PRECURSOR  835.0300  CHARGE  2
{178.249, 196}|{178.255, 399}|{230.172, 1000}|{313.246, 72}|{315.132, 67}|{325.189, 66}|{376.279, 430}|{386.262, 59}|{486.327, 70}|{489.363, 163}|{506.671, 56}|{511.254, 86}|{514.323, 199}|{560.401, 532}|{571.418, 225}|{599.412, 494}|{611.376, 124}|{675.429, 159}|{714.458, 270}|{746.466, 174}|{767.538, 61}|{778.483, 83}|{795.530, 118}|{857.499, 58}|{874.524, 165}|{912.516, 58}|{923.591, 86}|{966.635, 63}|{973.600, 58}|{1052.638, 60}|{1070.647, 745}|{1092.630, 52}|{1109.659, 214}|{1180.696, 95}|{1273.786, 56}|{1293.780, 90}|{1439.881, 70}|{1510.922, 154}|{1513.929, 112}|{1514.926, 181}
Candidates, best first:
1) IQK(+229.16)PVQADALK(+229.16) | 99%
Formula: C70[13C]8H135N17[15N]2O20
Matched intensity: 76%
From protein: Putative cell wall binding repeat 2-containing protein (Dhaf_4483, B8FWI6)
Protein's organism: Desulfitobacterium hafniense
Assignments:
{178.249, 196} <?>|{178.255, 399} <?>|{230.172, 1000} <whole tag>|{313.246, 72} <?>|{315.132, 67} <internal-QAD>|{325.189, 66} <internal-PVQ>|{376.279, 430} <y1>|{386.262, 59} <?>|{486.327, 70} <internal-QK(+229.16)>|{489.363, 163} <y2>|{506.671, 56} <?>|{511.254, 86} <internal-PVQAD>|{514.323, 199} <?>|{560.401, 532} <y3>|{571.418, 225} <a3>|{599.412, 494} <b3>|{611.376, 124} <?>|{675.429, 159} <y4>|{714.458, 270} <y9²⁺>|{746.466, 174} <y5>|{767.538, 61} <a5>|{778.483, 83} <y10²⁺>|{795.530, 118} <b5>|{857.499, 58} <y6-NH3>|{874.524, 165} <y6>|{912.516, 58} <?>|{923.591, 86} <b6>|{966.635, 63} <?>|{973.600, 58} <y7>|{1052.638, 60} <y8-H2O>|{1070.647, 745} <y8>|{1092.630, 52} <b8-NH3>|{1109.659, 214} <b8>|{1180.696, 95} <b9>|{1273.786, 56} <?>|{1293.780, 90} <b10>|{1439.881, 70} <?>|{1510.922, 154} <?>|{1513.929, 112} <?>|{1514.926, 181} <?>

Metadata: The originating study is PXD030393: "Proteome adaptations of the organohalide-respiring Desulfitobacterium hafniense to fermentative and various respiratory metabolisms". Organism: Desulfitobacterium hafniense DCB-2. The sample: strain: DCB-2; material: cells; extract: OFF-Gel peptide fraction; fraction: 10. Proteins were proteolysed with trypsin. MS instrument: Orbitrap Fusion Lumos | fragmentation: HCD.